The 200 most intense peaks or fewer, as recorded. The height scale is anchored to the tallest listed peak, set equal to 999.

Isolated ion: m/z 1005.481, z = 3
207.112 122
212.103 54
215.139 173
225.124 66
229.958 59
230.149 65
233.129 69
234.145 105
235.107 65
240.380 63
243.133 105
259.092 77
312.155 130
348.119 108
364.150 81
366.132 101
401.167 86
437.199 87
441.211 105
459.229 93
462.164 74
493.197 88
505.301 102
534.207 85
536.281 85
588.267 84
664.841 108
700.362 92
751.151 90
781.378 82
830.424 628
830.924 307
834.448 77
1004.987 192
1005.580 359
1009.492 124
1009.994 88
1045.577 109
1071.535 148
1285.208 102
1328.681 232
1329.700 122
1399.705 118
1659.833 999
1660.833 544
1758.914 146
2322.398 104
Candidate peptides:
#1 ELSFEEGVDSYVPYAGSLHDNVTGTLSK - 90%
Chemical formula: C133H200N32O48
Theoretical neutral mass: 3013.4193 Da
Bond coverage: 8 of 27
From protein: Inosine 5-monophosphate dehydrogenase (HMP0721_0243, E6ME10)
Protein's organism: Pseudoramibacter alactolyticus
Order taken from the database: E1-L2, S3-Y11, P13-Y14, G16-L18, H19-T23, G24-L26, S27-K28
Peak annotations:
207.11	internal SF-CO
215.14	a_2
225.12	b_2-H2O
234.15	y_2
235.11	internal SF
243.13	b_2
259.09	internal EE
312.16	b_3-H2O
348.12	internal DSY-H2O
364.15	internal SFE
366.13	internal DSY
401.17	internal EGVD
459.23	b_4-H2O
505.30	y_5
536.28	y_10++
588.27	b_5-H2O
664.84	y_13++
700.36	y_14++
830.42	y_16++
830.92	y_16++ iso1
1071.54	y_10
1328.68	y_13
1399.71	y_14
1659.83	y_16
1660.83	y_16 iso1
1758.91	y_17

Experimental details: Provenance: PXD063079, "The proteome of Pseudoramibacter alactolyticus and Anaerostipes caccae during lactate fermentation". Species listed for the study: Anaerostipes caccae and Pseudoramibacter alactolyticus. Conditions of this sample: material: cells; time: mid-exponential phase. The proteins were cleaved with trypsin. Mass spectrometer: Q Exactive. Fragmentation method: HCD.